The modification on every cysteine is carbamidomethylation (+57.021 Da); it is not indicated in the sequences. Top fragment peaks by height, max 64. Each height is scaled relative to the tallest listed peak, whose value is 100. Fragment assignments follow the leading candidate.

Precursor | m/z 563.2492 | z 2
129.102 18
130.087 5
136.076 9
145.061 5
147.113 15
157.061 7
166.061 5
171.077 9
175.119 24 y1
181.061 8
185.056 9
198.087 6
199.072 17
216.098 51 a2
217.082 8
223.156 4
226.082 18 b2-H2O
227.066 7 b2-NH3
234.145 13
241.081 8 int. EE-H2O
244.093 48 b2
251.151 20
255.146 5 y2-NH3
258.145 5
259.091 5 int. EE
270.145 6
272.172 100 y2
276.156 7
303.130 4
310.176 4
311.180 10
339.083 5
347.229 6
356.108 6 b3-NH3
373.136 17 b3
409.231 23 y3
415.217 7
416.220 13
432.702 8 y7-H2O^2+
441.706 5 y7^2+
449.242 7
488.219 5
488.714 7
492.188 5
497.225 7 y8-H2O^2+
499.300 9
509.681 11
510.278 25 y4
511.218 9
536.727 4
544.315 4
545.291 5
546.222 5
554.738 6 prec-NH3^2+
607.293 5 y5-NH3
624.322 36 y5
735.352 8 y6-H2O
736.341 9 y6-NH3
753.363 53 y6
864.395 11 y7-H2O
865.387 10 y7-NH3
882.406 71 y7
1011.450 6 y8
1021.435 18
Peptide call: NEEENTHPR
Confidence: 99%
Chemical formula: C44H68N16O19; Calculated mass: 1124.4847 Da; Organism: Homo sapiens; Precursor neutral mass: 1124.484 Da; Order not fixed by the main ion series: none

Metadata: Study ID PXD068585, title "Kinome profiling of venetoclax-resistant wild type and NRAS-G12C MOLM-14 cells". Sample organism: Homo sapiens. Cell lysates (1 mg protein) enriched on multiplexed kinase inhibitor beads, eluted, reduced/alkylated, trypsin digested, C18 desalted; 120-min C18 nanoLC gradient, Orbitrap DDA (HCD, 20 dependent scans). Experimental condition: strain: MOLM-14; material: cells; genotype: NRAS G12C; extract: multiplexed kinase inhibitor bead enrichment. enzyme=trypsin. Setup: Q Exactive HF, HCD.